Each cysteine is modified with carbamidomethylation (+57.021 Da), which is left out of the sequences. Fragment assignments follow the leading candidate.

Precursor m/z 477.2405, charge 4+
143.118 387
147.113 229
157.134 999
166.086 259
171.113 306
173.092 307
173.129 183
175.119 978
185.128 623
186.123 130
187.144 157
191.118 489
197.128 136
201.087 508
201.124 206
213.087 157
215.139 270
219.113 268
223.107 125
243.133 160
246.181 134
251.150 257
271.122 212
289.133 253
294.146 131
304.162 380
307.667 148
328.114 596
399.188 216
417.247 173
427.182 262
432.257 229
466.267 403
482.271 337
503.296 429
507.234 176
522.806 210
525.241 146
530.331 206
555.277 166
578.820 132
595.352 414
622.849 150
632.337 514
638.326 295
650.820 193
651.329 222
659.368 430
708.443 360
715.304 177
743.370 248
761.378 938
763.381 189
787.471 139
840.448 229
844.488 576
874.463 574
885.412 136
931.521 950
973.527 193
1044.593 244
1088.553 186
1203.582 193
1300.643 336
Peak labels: 175.119 [y1]; 191.118 [a2]; 219.113 [b2]; 304.162 [y2]; 307.667 [y5-H2O²⁺]; 328.114 [internal PDD]; 427.182 [internal PDDV]; 432.257 [y3]; 503.296 [y4]; 632.337 [y5]; 650.820 [y11²⁺]; 743.370 [y6-H2O]; 761.378 [y6]; 874.463 [y7]; 973.527 [y8]; 1088.553 [y9]; 1203.582 [y10]; 1300.643 [y11]
Top hit: FAVCKPDDVLEEAKER, probability 0.99
PTMs: only the fixed ones
Molecular formula: C82H132N22O28S
Monoisotopic mass: 1904.9302 Da
Error: +1.4 ppm
Cleavages seen: 12 of 15
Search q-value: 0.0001
Protein: Kynurenine--oxoglutarate transaminase BNA3 (MMYC01_201988, A0A175WF45)
Residues: 431-446
Organism: Madurella mycetomatis
Likely interfering peptide: AIAELSGKEILER/3 at m/z 476.94, with 185.128 [b2]; 417.247 [y3]; 530.331 [y4]; 659.368 [y5]; 787.471 [y6]; 844.488 [y7]; 931.521 [y8]

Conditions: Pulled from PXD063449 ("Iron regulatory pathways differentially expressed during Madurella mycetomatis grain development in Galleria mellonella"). Organism of origin: Madurella mycetomatis. Sample details: strain: MM55; material: mycelia; treatment: iron limitation; time: 7 days; medium: iron-deplete yeast nitrogen base with glucose and glutamine, pH 6.5; extract: SDS lysate, FASP tryptic digest. Protease: trypsin. Tandem mass spectra were obtained on Q Exactive by means of HCD fragmentation.